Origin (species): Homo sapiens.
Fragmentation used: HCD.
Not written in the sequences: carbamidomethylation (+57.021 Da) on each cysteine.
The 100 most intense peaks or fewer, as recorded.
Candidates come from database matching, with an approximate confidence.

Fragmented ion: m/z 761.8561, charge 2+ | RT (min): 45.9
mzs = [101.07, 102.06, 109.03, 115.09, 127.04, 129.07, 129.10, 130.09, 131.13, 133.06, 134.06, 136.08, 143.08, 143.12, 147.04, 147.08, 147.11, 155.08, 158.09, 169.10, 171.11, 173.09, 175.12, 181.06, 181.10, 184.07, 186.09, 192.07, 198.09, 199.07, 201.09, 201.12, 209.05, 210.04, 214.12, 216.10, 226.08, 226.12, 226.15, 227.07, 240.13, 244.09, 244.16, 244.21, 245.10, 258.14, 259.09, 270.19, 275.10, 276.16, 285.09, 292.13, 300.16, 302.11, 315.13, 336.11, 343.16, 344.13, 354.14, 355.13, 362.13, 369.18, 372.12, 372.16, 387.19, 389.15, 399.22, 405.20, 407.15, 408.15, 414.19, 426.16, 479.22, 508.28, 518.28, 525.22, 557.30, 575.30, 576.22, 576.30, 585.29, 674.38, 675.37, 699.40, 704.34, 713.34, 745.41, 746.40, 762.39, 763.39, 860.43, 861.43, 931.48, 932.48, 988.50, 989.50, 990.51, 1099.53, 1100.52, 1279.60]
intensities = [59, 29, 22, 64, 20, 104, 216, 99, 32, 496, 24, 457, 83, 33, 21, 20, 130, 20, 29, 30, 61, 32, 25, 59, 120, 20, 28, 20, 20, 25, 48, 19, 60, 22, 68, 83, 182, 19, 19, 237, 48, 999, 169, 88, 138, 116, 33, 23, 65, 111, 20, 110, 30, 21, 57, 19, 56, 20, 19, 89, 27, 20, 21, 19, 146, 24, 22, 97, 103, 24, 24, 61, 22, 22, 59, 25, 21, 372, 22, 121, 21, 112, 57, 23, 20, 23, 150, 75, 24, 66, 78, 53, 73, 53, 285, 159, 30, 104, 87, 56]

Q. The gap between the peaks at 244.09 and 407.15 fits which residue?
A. Gap: 163.06 | Match: tyrosine (Y) | Residue mass: 163.06

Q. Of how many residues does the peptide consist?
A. A total of 14 residues.

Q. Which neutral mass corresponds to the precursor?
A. Neutral mass: 1521.698 Da; formula: (m/z − 1.00728) × 2.

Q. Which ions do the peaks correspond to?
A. 101.07 Q immonium | 102.06 E immonium | 129.07 internal GA | 129.10 y1-H2O | 130.09 y1-NH3 | 136.08 Y immonium | 143.12 internal AV-CO | 147.11 y1 | 158.09 internal QG-CO | 171.11 internal AV | 186.09 internal QG | 216.10 a2 | 226.08 b2-H2O | 227.07 b2-NH3 | 244.09 b2 | 245.10 b2 13C | 258.14 y2-H2O | 259.09 internal EE | 276.16 y2 | 292.13 internal QY | 300.16 internal GLE | 315.13 internal GADA | 343.16 internal DAVG | 387.19 y3-H2O | 389.15 b3-H2O | 399.22 internal VGLE | 405.20 y3 | 407.15 b3 | 408.15 b3 13C | 518.28 y4 | 557.30 y5-H2O | 575.30 y5 | 576.30 y5 13C | 674.38 y6 | 704.34 y13^2 | 745.41 y7 | 860.43 y8 | 861.43 y8 13C | 931.48 y9 | 932.48 y9 13C | 988.50 y10 | 989.50 y10 13C | 990.51 y10 13C2 | 1099.53 y11-NH3 | 1100.52 y11-NH3 13C

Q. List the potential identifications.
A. DQYQGADAVGLEEK
Match confidence: secure

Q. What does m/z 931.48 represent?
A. Ion: y9. m/z: 931.48. Corresponds to the last 9 residues (ADAVGLEEK), charge 1+.

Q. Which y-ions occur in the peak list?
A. y1, y2, y3, y4, y5, y6, y7, y8, y9, y10 and y13.